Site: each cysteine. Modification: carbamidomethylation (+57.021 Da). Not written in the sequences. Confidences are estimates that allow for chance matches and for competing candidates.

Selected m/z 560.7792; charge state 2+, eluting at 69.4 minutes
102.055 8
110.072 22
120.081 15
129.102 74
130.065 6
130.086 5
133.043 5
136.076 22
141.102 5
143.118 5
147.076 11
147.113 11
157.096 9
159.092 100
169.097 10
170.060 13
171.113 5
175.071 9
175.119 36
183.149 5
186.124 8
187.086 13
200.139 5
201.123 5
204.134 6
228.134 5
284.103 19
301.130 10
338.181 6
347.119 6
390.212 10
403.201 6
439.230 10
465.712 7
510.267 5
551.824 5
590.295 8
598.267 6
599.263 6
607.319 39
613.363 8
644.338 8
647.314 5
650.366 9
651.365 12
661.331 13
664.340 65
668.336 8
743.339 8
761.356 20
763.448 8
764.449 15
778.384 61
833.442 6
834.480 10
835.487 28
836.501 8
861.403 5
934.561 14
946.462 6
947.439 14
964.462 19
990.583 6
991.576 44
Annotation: y1 +R (175.12) | y2 +Y (338.18) | y3 +T (439.23) | y4 +A (510.27) | y5 +P (607.32) | y6 +G (664.34) | y7 +N (778.38) | y8 +W (964.46) | b2 +GV (157.10) | y5-NH3 (590.30) | y6-NH3 (647.31) | y7-NH3 (761.36) | y8-NH3 (947.44) | a2 (129.10) | PA-CO internal (141.10) | PA internal (169.10) | WN internal (301.13) | imm Y (136.08) | imm W (159.09)
Match: GVWNGPATYR (0.99)
Elemental formula: C51H73N15O14; Theoretical neutral mass: 1119.5461 Da; Error: -2.0 ppm; Explained intensity: 54%; Cleavages seen: 8 of 9; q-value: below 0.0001; Protein match: Sulfide:quinone oxidoreductase, mitochondrial (DPMN_095650, A0A9D4L8D2); Observed mass: 1119.544 Da; Stretches of unproven order: G1-V2

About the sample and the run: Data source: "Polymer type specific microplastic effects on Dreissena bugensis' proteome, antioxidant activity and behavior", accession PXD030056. The material is from Dreissena rostriformis bugensis. Experimental condition: material: digestive gland. The peptides result from digestion with trypsin. Instrument = Q Exactive HF-X.